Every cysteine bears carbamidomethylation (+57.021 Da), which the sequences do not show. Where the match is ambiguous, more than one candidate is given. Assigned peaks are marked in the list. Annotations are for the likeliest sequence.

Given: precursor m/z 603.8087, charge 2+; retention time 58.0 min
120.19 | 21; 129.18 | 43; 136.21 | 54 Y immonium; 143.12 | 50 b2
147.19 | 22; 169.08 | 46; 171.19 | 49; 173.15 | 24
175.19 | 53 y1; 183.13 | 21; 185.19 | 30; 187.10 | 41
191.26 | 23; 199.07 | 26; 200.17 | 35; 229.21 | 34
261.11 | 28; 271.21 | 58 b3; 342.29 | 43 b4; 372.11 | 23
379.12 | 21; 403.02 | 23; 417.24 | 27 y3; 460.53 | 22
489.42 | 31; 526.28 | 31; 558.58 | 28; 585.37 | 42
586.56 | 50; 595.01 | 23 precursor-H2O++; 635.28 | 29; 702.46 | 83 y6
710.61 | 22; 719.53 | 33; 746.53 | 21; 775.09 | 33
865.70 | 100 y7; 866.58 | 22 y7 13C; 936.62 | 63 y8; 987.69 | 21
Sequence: AAQAYGLDLER (confidence 0.99)
Molecular formula: C52H83N15O18
Precursor mass error: -1.0 ppm
Matched intensity: 40%
Bonds covered: 6 of 10
Source protein: Cof-type HAD-IIB family hydrolase (DR_1329, Q9RUQ3)
Residues: 198-208
Species: Deinococcus radiodurans
Measured neutral mass: 1205.603 Da
Order taken from the database: G6-D8, L9-E10

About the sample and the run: Proteolysis: trypsin. Fragmentation: HCD. Fragment m/z values are accurate only to about 0.5.